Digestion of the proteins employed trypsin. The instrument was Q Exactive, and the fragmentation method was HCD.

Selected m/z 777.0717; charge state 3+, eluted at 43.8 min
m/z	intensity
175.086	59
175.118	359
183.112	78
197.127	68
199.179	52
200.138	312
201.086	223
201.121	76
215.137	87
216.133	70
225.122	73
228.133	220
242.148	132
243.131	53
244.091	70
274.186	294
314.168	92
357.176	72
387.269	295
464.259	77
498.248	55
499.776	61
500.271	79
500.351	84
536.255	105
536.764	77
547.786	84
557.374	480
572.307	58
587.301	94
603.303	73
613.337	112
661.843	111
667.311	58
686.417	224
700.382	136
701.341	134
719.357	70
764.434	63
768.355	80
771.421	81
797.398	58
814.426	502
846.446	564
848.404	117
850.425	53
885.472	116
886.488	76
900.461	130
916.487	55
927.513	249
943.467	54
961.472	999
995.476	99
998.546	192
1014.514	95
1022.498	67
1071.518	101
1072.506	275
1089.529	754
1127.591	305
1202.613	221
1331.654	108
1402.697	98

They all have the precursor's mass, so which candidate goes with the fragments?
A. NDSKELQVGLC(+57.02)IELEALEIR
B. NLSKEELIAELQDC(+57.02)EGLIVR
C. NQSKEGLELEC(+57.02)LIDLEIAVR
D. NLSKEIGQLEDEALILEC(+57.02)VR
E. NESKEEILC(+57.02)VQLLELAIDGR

Candidate B: NLSKEELIAELQDC(+57.02)EGLIVR.

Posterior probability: 99%
Fragment annotation: 175.118 y1, 183.112 internal LS-H2O, 200.138 a2, 201.086 internal AE, 201.121 internal LS, 215.137 internal EL-CO, 216.133 internal SK, 225.122 internal EL-H2O, 228.133 b2, 242.148 internal LQ, 243.131 internal EL, 244.091 internal QD, 274.186 y2, 314.168 internal IAE, 357.176 internal LQD, 387.269 y3, 464.259 b8^2+, 499.776 b9^2+, 500.271 internal KEEL, 500.351 y4, 557.374 y5, 686.417 y6, 701.341 b6, 797.398 b7-NH3, 814.426 b7, 846.446 y7, 927.513 b8, 943.467 y8-H2O, 961.472 y8, 998.546 b9, 1071.518 y9-H2O, 1072.506 y9-NH3, 1089.529 y9, 1127.591 b10, 1202.613 y10, 1331.654 y11, 1402.697 y12